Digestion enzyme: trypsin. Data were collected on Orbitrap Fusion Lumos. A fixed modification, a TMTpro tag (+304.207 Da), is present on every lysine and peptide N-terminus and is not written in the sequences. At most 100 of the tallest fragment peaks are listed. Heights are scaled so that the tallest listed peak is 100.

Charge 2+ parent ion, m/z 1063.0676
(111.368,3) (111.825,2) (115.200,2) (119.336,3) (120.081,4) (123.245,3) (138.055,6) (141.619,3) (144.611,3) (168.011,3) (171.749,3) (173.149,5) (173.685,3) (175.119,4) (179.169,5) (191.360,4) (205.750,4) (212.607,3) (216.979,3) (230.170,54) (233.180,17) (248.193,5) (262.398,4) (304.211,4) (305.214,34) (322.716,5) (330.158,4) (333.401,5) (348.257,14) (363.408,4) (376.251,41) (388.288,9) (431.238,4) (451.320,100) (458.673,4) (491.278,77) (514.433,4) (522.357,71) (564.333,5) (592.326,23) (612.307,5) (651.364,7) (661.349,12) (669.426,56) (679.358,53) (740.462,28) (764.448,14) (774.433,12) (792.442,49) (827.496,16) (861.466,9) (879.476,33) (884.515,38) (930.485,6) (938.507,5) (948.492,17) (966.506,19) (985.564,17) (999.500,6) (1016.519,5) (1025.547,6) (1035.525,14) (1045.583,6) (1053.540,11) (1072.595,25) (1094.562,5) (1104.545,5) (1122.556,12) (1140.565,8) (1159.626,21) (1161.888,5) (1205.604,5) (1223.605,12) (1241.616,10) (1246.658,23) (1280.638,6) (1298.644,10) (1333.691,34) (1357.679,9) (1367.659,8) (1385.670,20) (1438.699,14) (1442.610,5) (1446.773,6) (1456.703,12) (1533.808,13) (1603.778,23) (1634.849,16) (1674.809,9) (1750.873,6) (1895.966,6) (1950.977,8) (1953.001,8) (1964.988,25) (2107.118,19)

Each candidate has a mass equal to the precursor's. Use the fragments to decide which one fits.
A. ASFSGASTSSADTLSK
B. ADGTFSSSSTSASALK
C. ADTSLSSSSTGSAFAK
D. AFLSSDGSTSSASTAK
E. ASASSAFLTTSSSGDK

Answer: C

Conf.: almost certain, 99%
Fragment annotation: 120.08 -> imm(F), 305.21 -> whole tag, 348.26 -> a1, 376.25 -> b1, 451.32 -> y1, 491.28 -> b2, 522.36 -> y2, 564.33 -> a3, 592.33 -> b3, 651.36 -> a4, 661.35 -> b4-H2O, 669.43 -> y3, 679.36 -> b4, 740.46 -> y4, 764.45 -> a5, 774.43 -> b5-H2O, 792.44 -> b5, 827.50 -> y5, 861.47 -> b6-H2O, 879.48 -> b6, 884.52 -> y6, 938.51 -> a7, 948.49 -> b7-H2O, 966.51 -> b7, 985.56 -> y7, 1025.55 -> a8, 1035.53 -> b8-H2O, 1053.54 -> b8, 1072.60 -> y8, 1122.56 -> b9-H2O, 1140.57 -> b9, 1159.63 -> y9, 1223.61 -> b10-H2O, 1241.62 -> b10, 1246.66 -> y10, 1280.64 -> b11-H2O, 1298.64 -> b11, 1333.69 -> y11, 1357.68 -> a12, 1367.66 -> b12-H2O, 1385.67 -> b12, 1438.70 -> b13-H2O, 1446.77 -> y12, 1456.70 -> b13, 1533.81 -> y13, 1603.78 -> b14, 1634.85 -> y14, 1674.81 -> b15